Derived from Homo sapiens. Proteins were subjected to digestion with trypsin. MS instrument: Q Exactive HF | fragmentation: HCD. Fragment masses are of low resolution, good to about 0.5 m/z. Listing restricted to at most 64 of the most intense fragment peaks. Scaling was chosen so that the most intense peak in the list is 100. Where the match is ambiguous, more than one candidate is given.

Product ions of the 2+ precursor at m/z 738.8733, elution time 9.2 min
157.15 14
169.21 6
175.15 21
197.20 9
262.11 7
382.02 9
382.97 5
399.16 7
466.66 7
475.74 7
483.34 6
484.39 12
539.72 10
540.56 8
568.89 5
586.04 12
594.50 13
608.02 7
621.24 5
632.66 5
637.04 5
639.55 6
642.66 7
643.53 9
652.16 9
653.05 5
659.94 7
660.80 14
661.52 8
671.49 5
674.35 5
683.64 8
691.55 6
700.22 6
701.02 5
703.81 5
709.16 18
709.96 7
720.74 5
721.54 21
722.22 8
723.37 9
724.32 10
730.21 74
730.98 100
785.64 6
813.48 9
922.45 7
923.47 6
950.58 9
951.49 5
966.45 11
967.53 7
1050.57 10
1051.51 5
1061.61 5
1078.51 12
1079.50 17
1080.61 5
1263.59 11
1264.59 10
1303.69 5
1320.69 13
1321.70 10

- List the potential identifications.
  #1 RGPSLGASSHQHSR: 0.99

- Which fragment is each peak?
  * 157.15 = y1-18
* 175.15 = y1
* 197.20 = b2-17
* 262.11 = y2
* 399.16 = y3
* 483.34 = a5
* 660.80 = y13(2+)
* 730.21 = prec-18(2+)
* 813.48 = b9
* 922.45 = a10
* 950.58 = b10
* 951.49 = b10 13C
* 966.45 = y9
* 967.53 = y9 13C
* 1050.57 = a11
* 1078.51 = b11
* 1079.50 = y10
* 1080.61 = y10 13C
* 1263.59 = y12
* 1264.59 = y12 13C
* 1303.69 = y13-17
* 1320.69 = y13
* 1321.70 = y13 13C

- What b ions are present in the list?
  b9, b10 and b11.